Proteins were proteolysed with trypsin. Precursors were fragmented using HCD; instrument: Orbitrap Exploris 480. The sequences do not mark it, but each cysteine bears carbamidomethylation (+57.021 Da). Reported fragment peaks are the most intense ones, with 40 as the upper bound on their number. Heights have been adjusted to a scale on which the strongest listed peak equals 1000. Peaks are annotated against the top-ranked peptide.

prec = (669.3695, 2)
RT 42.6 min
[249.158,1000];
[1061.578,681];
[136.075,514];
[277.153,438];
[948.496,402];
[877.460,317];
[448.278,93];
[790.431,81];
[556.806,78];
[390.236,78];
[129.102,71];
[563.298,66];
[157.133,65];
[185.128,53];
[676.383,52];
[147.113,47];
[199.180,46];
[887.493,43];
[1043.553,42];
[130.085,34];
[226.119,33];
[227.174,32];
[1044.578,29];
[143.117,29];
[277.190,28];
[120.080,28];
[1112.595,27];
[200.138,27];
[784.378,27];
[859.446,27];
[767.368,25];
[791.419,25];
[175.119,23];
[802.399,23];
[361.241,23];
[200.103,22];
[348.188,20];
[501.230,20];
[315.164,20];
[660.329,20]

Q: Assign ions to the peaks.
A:
y1 +K: 147.113
y3 +TL: 361.241
y4 +S: 448.278
y5 +D: 563.298
y6 +L: 676.383
y7 +N: 790.431
y8 +S: 877.460
y9 +A: 948.496
y10 +L: 1061.578
b2 +YI: 277.153
b3 +L: 390.236
y1-18: 129.102
y1-17: 130.085
y8-18: 859.446
y10-18: 1043.553
a2: 249.158
internal-LA-28: 157.133
internal-LA: 185.128
internal-IL-28: 199.180
internal-IL: 227.174
internal-SNL: 315.164
imm(Y): 136.075

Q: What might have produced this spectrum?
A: YILASNLDSTLK (prob. 99%)